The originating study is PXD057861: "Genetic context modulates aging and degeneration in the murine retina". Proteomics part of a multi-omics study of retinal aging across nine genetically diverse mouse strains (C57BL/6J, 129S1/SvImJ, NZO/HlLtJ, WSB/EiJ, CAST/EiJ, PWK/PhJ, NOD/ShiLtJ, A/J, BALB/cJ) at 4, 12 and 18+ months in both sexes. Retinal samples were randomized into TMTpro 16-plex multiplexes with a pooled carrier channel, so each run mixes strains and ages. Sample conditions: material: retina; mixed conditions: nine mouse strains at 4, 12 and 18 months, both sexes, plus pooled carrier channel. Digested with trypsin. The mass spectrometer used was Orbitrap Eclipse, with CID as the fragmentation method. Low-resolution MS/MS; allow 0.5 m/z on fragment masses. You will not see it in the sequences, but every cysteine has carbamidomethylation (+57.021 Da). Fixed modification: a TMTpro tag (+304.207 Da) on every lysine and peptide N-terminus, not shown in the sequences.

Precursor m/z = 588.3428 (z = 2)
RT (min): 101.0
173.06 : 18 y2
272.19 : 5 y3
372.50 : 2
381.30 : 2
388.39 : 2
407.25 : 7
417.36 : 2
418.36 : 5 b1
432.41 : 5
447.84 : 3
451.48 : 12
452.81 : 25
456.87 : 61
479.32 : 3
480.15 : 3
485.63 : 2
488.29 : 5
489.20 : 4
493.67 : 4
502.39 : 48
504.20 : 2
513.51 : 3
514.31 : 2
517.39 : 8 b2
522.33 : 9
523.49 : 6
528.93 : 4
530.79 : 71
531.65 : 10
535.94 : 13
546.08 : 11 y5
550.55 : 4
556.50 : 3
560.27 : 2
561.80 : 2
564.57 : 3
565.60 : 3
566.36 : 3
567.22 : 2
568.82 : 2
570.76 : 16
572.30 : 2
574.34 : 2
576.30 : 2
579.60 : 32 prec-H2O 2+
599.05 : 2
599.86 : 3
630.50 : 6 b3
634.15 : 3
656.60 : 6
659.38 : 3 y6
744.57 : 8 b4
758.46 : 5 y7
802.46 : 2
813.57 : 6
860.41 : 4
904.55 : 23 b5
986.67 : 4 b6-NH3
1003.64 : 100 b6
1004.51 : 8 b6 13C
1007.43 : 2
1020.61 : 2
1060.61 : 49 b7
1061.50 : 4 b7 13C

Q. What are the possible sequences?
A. LVLNCVGP (firm, 99%)

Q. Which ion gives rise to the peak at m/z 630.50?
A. At m/z 630.50: b3, corresponding to the first 3 residues (LVL), charge 1+.

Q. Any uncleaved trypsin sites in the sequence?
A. None.

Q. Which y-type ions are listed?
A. y2, y3, y5, y6 and y7.